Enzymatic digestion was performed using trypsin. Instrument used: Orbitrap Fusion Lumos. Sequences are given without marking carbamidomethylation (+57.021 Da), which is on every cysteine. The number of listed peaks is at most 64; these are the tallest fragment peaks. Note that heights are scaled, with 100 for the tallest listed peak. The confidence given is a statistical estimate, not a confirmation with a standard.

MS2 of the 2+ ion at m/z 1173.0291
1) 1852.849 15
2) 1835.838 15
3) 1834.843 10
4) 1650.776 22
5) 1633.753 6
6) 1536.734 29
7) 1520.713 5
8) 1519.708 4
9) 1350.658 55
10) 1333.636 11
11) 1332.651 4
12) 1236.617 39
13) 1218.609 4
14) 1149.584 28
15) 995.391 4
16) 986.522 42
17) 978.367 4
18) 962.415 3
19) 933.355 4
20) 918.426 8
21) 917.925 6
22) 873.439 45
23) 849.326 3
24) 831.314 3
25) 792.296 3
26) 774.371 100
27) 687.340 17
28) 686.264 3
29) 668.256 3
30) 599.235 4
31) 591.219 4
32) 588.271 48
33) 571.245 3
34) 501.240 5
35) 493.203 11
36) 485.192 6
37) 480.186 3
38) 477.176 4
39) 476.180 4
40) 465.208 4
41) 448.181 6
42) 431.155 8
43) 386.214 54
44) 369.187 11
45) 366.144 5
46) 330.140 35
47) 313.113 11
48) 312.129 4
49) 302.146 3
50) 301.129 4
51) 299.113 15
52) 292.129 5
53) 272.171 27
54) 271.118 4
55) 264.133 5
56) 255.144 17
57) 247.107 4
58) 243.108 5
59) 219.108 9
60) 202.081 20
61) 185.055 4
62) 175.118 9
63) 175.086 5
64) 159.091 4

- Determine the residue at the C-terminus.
  R = arginine.

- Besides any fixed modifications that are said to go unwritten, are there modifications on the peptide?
  Yes, specifically oxidation on W5.

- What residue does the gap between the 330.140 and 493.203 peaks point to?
  Taking the difference yields 163.063, in agreement with tyrosine (Y), residue mass 163.063.

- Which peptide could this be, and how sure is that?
  SNQYW(+15.99)NWNSYLVSVSDNPR
Chance of being right: 90%

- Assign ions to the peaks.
  175.118: y1 | 272.171: y2 | 386.214: y3 | 501.240: y4 | 588.271: y5 | 687.340: y6 | 774.371: y7 | 873.439: y8 | 986.522: y9 | 1149.584: y10 | 1236.617: y11 | 1350.658: y12 | 1536.734: y13 | 1650.776: y14 | 1852.849: y15 | 202.081: b2 | 330.140: b3 | 493.203: b4 | 995.391: b7 | 255.144: y2-NH3 | 369.187: y3-NH3 | 571.245: y5-NH3 | 1218.609: y11-H2O | 1332.651: y12-H2O | 1333.636: y12-NH3 | 1519.708: y13-NH3 | 1633.753: y14-NH3 | 1834.843: y15-H2O | 1835.838: y15-NH3 | 917.925: y15-H2O++ | 918.426: y15-NH3++ | 185.055: b2-NH3 | 312.129: b3-H2O | 313.113: b3-NH3 | 476.180: b4-NH3 | 792.296: b6-NH3 | 978.367: b7-NH3 | 302.146: a3 | 465.208: a4 | 243.108: int(NQ) | 264.133: int(QY-CO) | 292.129: int(QY) | 301.129: int(NW) | 366.144: int(YW(+15.99)) | 480.186: int(YW(+15.99)N) | 159.091: imm W | 1520.713: y13-NH3 iso1

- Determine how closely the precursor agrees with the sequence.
  The expected m/z is 1173.0327, making the error -3.1 ppm.

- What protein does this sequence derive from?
  TonB-dependent receptor (Fjoh_1260, A5FKG9), residues 492 to 510.

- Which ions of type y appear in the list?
  y1, y2, y3, y4, y5, y6, y7, y8, y9, y10, y11, y12, y13, y14 and y15.

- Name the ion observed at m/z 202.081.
  m/z 202.081 = b2; the first 2 residues (SN), charge 1+.